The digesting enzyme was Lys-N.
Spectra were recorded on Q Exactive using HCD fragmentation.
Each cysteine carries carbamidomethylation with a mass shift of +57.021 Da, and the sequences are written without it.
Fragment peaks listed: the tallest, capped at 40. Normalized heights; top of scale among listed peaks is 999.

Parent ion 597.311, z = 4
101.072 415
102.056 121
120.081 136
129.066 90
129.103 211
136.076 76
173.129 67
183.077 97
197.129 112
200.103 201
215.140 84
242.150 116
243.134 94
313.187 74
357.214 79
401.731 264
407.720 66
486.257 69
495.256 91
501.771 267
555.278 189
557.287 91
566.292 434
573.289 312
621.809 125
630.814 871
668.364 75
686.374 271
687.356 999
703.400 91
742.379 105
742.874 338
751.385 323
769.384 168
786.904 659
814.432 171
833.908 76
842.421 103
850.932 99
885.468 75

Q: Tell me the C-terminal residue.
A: It is glutamate (E).

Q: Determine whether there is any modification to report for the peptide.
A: No.

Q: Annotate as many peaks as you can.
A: y7(2+) at 401.731, y9(2+) +AE at 501.771, y10(2+) +E at 566.292, y11(2+) +E at 630.814, y12(2+) +L at 687.356, y13(2+) +Q at 751.385, y14(2+) +A at 786.904, y15(2+) +Q at 850.932, b3 +KEV at 357.214, b4 +E at 486.257, b5 +S at 573.289, b6 +L at 686.374, b7 +Q at 814.432, b7(2+) at 407.720, b8 +A at 885.468, y10-H2O(2+) at 557.287, y11-H2O(2+) at 621.809, y13-H2O(2+) at 742.379, y13-NH3(2+) at 742.874, y15-NH3(2+) at 842.421, b5-H2O at 555.278, b6-H2O at 668.364, QA internal at 200.103, LE-CO internal at 215.140, LQ internal at 242.150, LE internal at 243.134, LQA internal at 313.187, Imm-Q at 101.072, Imm-E at 102.056

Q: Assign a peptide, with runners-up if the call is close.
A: KEVESLQAQLEEAESRALRAE, secure

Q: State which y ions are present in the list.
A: y7, y9, y10, y11, y12, y13, y14 and y15.

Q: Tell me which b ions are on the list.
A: b3, b4, b5, b6, b7 and b8.